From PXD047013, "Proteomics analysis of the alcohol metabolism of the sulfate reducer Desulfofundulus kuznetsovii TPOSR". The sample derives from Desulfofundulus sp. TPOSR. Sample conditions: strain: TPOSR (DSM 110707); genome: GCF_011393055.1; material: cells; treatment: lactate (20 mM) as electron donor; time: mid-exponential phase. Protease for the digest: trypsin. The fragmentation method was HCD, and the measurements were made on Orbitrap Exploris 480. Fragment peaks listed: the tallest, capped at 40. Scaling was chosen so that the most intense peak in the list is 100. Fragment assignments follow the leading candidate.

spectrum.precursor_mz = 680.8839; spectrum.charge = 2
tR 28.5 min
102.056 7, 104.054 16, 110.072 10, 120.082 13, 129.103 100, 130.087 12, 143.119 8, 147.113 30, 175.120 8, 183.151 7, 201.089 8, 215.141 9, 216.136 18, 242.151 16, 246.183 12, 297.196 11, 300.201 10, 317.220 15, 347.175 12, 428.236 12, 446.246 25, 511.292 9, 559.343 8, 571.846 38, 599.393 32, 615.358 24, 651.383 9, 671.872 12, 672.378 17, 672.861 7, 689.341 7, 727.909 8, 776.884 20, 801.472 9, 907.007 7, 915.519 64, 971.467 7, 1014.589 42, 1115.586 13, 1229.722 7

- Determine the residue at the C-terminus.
  K (lysine).

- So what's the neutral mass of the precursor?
  From (m/z − 1.00728) × 2 we get 1359.753 Da.

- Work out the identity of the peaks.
  y1+ +K at 147.113; y2+ +V at 246.183; y3+ +A at 317.220; y5+ +LE at 559.343; y7+ +EI at 801.472; y8+ +N at 915.519; y9+ +V at 1014.589; y10++ +K at 571.846; y11+ +S at 1229.722; y11++ at 615.358; b3+ +MSK at 347.175; b4+ +V at 446.246; b6+ +NE at 689.341; b10+ at 1115.586; y1-H2O+ at 129.103; y1-NH3+ at 130.087; b4-H2O+ at 428.236; prec-H2O++ at 671.872; prec-NH3++ at 672.378; internal EA at 201.089; internal SK at 216.136; immonium E at 102.056; immonium M at 104.054

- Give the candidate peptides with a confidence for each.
  1. MSKVNEILEAVK [99%]

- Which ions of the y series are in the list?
  y1, y2, y3, y5, y7, y8, y9, y10 and y11.